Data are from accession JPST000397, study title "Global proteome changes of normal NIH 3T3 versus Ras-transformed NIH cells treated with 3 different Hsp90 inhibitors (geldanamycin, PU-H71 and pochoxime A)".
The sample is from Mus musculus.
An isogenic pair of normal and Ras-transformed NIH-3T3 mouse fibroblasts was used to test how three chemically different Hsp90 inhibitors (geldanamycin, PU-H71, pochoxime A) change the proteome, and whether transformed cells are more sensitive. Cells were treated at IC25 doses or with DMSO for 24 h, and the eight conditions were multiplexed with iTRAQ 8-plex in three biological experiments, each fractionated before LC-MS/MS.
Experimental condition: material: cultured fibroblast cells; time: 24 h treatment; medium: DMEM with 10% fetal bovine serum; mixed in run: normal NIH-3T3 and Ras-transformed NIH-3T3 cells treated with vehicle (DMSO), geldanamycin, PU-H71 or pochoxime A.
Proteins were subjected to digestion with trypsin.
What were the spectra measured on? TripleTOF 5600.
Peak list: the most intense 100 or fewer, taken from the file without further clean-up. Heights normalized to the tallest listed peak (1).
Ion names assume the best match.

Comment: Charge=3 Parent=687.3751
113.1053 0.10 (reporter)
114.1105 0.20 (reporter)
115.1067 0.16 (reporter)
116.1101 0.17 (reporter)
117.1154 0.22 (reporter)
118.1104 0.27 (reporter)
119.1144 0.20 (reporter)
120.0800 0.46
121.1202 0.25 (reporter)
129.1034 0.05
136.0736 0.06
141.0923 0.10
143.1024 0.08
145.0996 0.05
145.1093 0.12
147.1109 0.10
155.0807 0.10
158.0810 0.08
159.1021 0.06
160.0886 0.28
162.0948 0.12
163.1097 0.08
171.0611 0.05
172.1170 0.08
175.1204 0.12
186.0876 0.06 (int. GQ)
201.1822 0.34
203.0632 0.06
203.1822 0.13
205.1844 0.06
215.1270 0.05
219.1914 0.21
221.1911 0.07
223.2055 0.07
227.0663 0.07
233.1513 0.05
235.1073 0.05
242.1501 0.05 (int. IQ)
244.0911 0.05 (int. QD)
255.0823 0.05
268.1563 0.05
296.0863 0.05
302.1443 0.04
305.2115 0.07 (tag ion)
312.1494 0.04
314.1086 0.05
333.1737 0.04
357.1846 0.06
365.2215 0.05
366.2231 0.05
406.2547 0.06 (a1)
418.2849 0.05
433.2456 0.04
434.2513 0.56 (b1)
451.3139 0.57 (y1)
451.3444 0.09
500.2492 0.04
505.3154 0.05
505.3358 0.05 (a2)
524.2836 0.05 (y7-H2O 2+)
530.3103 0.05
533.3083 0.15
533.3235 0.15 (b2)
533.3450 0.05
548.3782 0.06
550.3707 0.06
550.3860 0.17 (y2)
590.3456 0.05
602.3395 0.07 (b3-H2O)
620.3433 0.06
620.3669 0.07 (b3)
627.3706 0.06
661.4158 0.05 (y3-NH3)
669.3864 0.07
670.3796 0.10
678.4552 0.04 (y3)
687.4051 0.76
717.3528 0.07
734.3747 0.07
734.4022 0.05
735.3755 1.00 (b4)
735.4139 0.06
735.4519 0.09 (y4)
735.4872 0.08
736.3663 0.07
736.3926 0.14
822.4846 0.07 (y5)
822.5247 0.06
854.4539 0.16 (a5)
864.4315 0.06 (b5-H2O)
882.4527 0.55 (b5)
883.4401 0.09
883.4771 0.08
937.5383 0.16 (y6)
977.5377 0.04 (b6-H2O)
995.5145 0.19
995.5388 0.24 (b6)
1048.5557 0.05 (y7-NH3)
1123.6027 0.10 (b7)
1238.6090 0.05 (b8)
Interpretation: [iTRAQ8plex]-EVSDFIQDSGQVK[iTRAQ8plex]
Confidence: 0.99
Share of listed intensity explained: 49%
Backbone bonds with an ion: 12 of 12
Protein's organism: Mus musculus
Measured neutral mass: 2059.103 Da
Residues whose order the peaks leave open: none